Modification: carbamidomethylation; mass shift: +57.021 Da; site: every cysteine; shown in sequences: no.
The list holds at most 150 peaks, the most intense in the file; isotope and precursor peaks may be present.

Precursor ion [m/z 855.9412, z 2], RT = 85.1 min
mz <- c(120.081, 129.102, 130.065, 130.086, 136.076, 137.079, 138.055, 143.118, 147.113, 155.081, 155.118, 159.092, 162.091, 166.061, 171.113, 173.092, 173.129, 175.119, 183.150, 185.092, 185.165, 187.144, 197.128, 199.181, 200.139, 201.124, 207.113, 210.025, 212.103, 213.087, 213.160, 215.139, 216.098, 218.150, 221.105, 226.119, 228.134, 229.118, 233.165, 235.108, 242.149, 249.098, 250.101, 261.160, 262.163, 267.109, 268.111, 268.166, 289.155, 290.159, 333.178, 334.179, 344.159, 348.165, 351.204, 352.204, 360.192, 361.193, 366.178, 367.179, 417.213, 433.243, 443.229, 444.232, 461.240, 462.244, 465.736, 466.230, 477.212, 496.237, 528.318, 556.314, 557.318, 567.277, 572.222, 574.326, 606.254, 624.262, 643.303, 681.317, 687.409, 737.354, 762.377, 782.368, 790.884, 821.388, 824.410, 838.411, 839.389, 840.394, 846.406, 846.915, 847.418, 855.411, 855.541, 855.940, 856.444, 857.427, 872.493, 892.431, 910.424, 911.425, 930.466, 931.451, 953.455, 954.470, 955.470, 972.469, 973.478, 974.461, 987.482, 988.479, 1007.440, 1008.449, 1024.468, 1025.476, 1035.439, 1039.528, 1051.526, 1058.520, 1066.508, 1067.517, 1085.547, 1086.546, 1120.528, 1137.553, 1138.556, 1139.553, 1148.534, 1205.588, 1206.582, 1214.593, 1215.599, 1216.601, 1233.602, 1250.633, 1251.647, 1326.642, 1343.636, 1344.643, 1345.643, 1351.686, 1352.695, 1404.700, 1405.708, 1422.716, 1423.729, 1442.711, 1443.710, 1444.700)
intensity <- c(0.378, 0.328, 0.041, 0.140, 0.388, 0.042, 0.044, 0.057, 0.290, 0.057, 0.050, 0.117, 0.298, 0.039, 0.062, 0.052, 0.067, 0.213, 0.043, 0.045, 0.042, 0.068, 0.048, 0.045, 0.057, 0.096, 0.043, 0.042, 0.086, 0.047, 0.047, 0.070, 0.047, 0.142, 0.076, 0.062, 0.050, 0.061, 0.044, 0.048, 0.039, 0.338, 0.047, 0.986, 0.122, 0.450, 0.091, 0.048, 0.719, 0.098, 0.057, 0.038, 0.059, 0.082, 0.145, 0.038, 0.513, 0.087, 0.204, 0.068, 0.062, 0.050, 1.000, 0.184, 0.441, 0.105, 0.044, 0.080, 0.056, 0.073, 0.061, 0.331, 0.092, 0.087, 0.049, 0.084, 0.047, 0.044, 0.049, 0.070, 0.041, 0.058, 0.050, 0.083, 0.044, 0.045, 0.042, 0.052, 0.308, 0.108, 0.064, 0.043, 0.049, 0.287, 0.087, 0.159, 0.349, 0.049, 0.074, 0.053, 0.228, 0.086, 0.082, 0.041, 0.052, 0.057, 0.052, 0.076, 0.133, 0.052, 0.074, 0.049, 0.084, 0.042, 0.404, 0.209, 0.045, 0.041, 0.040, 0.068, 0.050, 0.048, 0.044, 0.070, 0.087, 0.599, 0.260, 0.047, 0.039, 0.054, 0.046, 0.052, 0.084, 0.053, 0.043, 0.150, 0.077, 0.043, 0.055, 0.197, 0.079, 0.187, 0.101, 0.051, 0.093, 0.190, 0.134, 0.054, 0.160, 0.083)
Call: [+26.0157]-VYATILNAGTNTDGFK
Estimated probability: 0.85
Other contenders: something else - 0.15
Mass error: +3.2 ppm
Intensity explained: 60%
Cleavages seen: 13 of 15
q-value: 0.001
Precursor neutral mass: 1709.868 Da
Order not fixed by the main ion series: V1-Y2, G14-F15
Fragment assignments: 120.081 Imm-F | 129.102 y(1)-H2O | 130.086 y(1)-NH3 | 136.076 Imm-Y | 137.079 Imm-Y isotope | 147.113 y(1) | 155.081 int(AT-H2O) | 173.092 int(AT) | 187.144 int(TI-CO) | 197.128 int(TI-H2O) | 200.139 int(LN-CO) | 207.113 int(YA-CO) | 215.139 int(TI) | 216.098 int(TN) | 228.134 int(LN) | 235.108 int(YA) | 261.160 a(2) | 262.163 a(2) isotope | 289.155 b(2) | 290.159 b(2) isotope | 351.204 y(3) | 352.204 y(3) isotope | 360.192 b(3) | 361.193 b(3) isotope | 433.243 a(4) | 443.229 b(4)-H2O | 444.232 b(4)-H2O isotope | 461.240 b(4) | 462.244 b(4) isotope | 466.230 y(4) | 556.314 b(5)-H2O | 557.318 b(5)-H2O isotope | 567.277 y(5) | 574.326 b(5) | 681.317 y(6) | 687.409 b(6) | 782.368 y(7) | 839.389 y(8) | 840.394 y(8) isotope | 855.940 parent(2+) | 872.493 b(8) | 910.424 y(9) | 911.425 y(9) isotope | 1007.440 y(10)-NH3 | 1008.449 y(10)-NH3 isotope | 1024.468 y(10) | 1025.476 y(10) isotope | 1120.528 y(11)-NH3 | 1137.553 y(11) | 1138.556 y(11) isotope | 1139.553 y(11) 2nd isotope | 1233.602 y(12)-NH3 | 1250.633 y(12) | 1343.636 b(13)-NH3 | 1351.686 y(13) | 1352.695 y(13) isotope | 1404.700 y(14)-H2O | 1422.716 y(14) | 1423.729 y(14) isotope

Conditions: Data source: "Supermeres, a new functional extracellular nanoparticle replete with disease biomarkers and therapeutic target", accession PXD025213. Taxonomy: Homo sapiens. Digested with trypsin. Instrument = Q Exactive Plus; fragmentation = HCD.